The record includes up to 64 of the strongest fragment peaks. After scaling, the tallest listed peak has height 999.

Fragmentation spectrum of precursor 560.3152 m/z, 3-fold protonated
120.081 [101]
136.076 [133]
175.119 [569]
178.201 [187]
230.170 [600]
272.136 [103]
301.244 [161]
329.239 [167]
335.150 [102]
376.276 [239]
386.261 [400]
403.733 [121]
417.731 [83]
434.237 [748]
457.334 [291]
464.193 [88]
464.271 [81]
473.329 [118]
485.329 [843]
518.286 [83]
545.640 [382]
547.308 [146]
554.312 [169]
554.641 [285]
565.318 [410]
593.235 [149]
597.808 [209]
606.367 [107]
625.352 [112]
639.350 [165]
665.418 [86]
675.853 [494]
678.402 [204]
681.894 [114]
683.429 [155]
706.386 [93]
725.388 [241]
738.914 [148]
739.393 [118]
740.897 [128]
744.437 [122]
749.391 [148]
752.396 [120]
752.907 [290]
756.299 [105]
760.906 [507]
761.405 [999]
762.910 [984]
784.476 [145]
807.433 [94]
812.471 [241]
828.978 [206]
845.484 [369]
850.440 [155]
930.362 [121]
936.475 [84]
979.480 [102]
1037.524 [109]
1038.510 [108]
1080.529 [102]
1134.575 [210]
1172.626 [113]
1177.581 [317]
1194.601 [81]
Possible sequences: {"[TMT6plex]-VGVPTETGALTLNR + a sodium ion in place of a proton (+21.982 Da) (site open)": "90%"}
Taxon: Mus musculus
Peaks accounted for:
175.119	y1
230.170	cleaved tag
272.136	y2-NH3
301.244	a1
329.239	b1
386.261	b2
457.334	a3
485.329	b3
554.312	precursor-H2O+++
554.641	precursor-NH3+++
597.808	y11++
665.418	b5-H2O
675.853	y13++
683.429	b5
744.437	y7
845.484	y8
979.480	y9-NH3
1080.529	y10-NH3
1177.581	y11-NH3
1194.601	y11

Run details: Species: Mus musculus. Enzyme used for proteolysis: trypsin. Measured on Orbitrap Fusion Lumos (HCD).